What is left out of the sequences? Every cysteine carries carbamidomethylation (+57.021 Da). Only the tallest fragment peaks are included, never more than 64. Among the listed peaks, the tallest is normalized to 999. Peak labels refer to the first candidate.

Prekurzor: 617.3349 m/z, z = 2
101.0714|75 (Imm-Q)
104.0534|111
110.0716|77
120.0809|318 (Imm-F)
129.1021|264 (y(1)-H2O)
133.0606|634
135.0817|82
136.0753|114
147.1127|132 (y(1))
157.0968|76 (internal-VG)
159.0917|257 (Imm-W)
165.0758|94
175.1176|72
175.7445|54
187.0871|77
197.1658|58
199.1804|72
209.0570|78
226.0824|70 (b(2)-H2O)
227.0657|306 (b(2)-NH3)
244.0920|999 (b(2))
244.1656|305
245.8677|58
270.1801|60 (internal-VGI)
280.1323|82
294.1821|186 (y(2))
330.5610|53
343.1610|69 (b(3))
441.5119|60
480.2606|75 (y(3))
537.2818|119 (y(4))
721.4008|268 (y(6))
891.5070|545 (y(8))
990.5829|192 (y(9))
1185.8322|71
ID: DQVGILAGWFK [confident]
Explained intensity: 65%; Source protein: Protein Smaug homolog 2 (SAMD4B, Q5PRF9); Organism: Homo sapiens; Measured neutral mass: 1232.655 Da

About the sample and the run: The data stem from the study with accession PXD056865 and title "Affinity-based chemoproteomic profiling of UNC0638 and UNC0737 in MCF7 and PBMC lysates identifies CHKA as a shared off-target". Sample species: Homo sapiens. Enzymatic digestion was performed using trypsin. MS/MS acquired on Q Exactive. Fragment peaks have been charge-reduced to 1+ wherever their charge could be determined.